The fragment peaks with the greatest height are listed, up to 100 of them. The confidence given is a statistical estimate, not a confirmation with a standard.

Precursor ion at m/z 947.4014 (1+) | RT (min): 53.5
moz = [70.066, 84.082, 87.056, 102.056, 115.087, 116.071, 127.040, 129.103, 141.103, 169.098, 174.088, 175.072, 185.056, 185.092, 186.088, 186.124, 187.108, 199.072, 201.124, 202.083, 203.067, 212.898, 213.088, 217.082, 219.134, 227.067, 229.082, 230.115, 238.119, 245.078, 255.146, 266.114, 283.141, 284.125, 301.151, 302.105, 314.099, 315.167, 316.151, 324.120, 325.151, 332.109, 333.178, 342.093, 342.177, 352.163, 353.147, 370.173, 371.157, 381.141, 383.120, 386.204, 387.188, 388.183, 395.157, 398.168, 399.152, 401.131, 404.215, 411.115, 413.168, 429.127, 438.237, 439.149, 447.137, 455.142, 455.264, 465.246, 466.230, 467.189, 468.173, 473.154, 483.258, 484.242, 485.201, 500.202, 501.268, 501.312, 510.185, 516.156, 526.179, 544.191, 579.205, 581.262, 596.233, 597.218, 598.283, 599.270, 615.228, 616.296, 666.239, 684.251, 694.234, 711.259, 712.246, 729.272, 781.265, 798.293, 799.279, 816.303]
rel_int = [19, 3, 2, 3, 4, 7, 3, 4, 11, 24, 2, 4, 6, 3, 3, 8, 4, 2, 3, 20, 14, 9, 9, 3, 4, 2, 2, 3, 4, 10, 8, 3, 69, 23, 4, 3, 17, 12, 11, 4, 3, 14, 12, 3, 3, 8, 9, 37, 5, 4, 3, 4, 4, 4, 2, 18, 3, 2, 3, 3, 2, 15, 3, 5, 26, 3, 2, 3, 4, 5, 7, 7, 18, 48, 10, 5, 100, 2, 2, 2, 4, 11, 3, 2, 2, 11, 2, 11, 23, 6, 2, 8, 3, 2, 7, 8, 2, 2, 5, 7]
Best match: DSEDPANSL (99%)
Mods: none
Elemental formula: C37H58N10O19
Error: +6.5 ppm
Matched intensity: 73%
Species: Homo sapiens
Annotated peaks: 501.27 = y5, 283.14 = int. PAN, 484.24 = y5-NH3, 370.17 = int. PANS, 447.14 = b4, 169.10 = int. PA, 615.23 = b6, 284.13 = int. DPA, 202.08 = int. NS, 70.07 = imm(P), 398.17 = int. DPAN, 483.26 = y5-H2O, 429.13 = b4-H2O, 203.07 = b2, 332.11 = b3, 315.17 = y3-H2O, 333.18 = y3, 599.27 = y6-NH3, 597.22 = b6-H2O, 544.19 = b5, 141.10 = int. PA-CO, 245.08 = int. ED, 213.09 = int. DP, 729.27 = b7, 712.25 = b7-NH3, 816.30 = b8, 616.30 = y6, 799.28 = b8-NH3, 175.07 = a2, 219.13 = y2, 526.18 = b5-H2O, 387.19 = y4-NH3, 386.20 = y4-H2O, 201.12 = y2-H2O, 102.06 = imm(E), 185.09 = int. DP-CO, 186.09 = int. AN, 404.22 = y4, 217.08 = int. SE, 174.09 = int. NS-CO, 413.17 = int. EDPA, 227.07 = int. ED-H2O, 199.07 = int. SE-H2O, 798.29 = b8-H2O, 87.06 = imm(N), 711.26 = b7-H2O, 598.28 = y6-H2O

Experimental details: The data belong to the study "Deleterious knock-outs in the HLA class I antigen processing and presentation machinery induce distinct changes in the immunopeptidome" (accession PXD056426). The sample was prepared from Homo sapiens. The study examines how knocking out single genes of the HLA class I antigen processing and presentation machinery (B2M, TAP1, TAP2, TAPBP, IRF2, PDIA3, ERAP1, GANAB, SPPL3, CANX, CALR) in isogenic HAP1 cells changes the presented immunopeptidome compared with wild type cells. Three biological replicates per clone were immunoprecipitated for HLA-I peptides and measured by DDA and DIA, alongside shotgun proteomics. Sample conditions: strain: HAP1; material: cultured cells; extract: HLA class I immunopeptides (W6/32 immunoprecipitation). Digestion: none; peptides measured without protease treatment. Spectra from Q Exactive HF, fragmentation method HCD.